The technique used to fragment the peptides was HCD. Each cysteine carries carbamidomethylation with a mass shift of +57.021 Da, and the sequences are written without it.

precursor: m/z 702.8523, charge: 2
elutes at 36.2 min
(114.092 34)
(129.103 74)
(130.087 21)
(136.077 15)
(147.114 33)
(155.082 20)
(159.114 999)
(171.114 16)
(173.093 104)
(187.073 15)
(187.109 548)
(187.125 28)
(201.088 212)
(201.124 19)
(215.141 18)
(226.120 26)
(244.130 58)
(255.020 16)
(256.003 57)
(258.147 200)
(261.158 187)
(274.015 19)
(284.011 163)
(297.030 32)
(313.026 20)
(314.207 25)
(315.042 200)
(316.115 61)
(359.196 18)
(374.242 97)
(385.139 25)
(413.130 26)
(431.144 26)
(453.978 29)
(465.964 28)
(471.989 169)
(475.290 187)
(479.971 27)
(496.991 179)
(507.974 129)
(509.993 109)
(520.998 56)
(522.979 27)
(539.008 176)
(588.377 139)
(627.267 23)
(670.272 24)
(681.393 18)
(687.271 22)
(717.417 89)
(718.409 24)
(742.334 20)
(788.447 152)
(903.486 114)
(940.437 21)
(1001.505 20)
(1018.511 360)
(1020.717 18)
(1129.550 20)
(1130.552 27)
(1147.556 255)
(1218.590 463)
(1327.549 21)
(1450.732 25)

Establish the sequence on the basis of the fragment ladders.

The precursor has m/z 702.8523 and charge 2+, which gives a neutral mass of 1403.690 Da.

y ladder (C-terminus first), start = water + proton (19.018):
y1 147.114: +128.096 = K
y2 261.158: +114.044 = N
y3 374.242: +113.084 = L/I
y4 475.290: +101.048 = T
y5 588.377: +113.087 = L/I
y6 717.417: +129.040 = E
y7 788.447: +71.030 = A
y8 903.486: +115.039 = D
y9 1018.511: +115.025 = D
y10 1147.556: +129.045 = E
y11 1218.590: +71.034 = A
The last y ion falls 186.11 short of MH+, which corresponds to tentatively S + V, order unknown

The b series is read from the N-terminus and starts from a proton (1.007):
b2 187.109: +186.102 = tentatively S + V, order unknown
b3 258.147: +71.038 = A

Together the steps give [186.102 Da]AEDDAELTLNK, with each open stretch written as its mass. Read L as L or I.

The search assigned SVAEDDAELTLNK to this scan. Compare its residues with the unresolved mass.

186.102 Da is SV, whose residues add up to 186.100.
Its calculated mass is 1403.678 Da, and the precursor gives 1403.690.

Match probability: 99%
Labelled peaks: 129.10 [y1-H2O], 130.09 [y1-NH3], 147.11 [y1], 159.11 [a2], 171.11 [int(VA)], 173.09 [int(AE-CO)], 187.07 [int(DA)], 187.11 [b2], 201.09 [int(AE)], 215.14 [int(LT)], 244.13 [y2-NH3], 258.15 [b3], 261.16 [y2], 316.12 [int(AED)], 374.24 [y3], 431.14 [int(AEDD)], 475.29 [y4], 588.38 [y5], 670.27 [b7-H2O], 717.42 [y6], 788.45 [y7], 903.49 [y8], 1018.51 [y9], 1129.55 [y10-H2O], 1130.55 [y10-H2O M+1], 1147.56 [y10], 1218.59 [y11]